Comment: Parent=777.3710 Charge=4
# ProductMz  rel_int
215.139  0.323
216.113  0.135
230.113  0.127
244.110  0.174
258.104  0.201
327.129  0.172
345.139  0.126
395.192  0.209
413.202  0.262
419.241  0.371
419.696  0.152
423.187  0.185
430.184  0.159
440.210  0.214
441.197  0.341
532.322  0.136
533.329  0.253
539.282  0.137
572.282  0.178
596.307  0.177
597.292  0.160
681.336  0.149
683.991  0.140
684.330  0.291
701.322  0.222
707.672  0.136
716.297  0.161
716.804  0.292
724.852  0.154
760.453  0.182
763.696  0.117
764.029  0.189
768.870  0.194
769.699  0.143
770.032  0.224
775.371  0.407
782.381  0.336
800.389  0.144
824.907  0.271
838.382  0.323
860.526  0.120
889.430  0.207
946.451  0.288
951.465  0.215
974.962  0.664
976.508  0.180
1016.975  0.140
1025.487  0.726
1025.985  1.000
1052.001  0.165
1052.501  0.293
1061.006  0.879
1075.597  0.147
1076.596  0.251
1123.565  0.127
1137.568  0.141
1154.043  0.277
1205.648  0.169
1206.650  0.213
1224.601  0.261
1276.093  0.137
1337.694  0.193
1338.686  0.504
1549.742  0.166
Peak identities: 572.28 (y4), 701.32 (y5 +E), 838.38 (y6 +H), 419.70 (y6 2+), 951.47 (y7 +I), 1137.57 (y9 +SV), 1224.60 (y10 +S), 681.34 (y11 2+ +H), 724.85 (y12 2+ +S), 1549.74 (y13 +T), 775.37 (y13 2+), 824.91 (y14 2+ +V), 889.43 (y15 2+ +E), 946.45 (y16 2+ +N), 974.96 (y17 2+ +G), 1025.49 (y18 2+ +T), 683.99 (y18 3+), 1061.01 (y19 2+ +A), 707.67 (y19 3+), 1154.04 (y20 2+ +W), 769.70 (y20 3+), 258.10 (b2 +QE), 345.14 (b3 +S), 800.39 (b7), 1016.98 (y18-NH3 2+), 1052.00 (y19-H2O 2+), 1052.50 (y19-NH3 2+), 327.13 (b3-H2O), 440.21 (b4-H2O), 441.20 (b4-NH3), 539.28 (b5-H2O), 596.31 (b6-H2O), 597.29 (b6-NH3), 782.38 (b7-H2O), 230.11 (a2), 216.11 (int(GW-CO)), 244.11 (int(GW)), 430.18 (int(GWW)), 684.33 (y18 3+ 13C), 770.03 (y20 3+ 13C), 1025.99 (y18 2+ 13C)
Sequence: QESIVGWWATGNEVTSHSSVIHEYYAR, probability 0.99
Modified residues: none | Monoisotopic mass: 3105.4581 Da | Mass error: -1.0 ppm | Explained intensity: 69% | Backbone bonds with an ion: 18 of 26

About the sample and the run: For digestion, trypsin was used. The data come from Q Exactive Plus.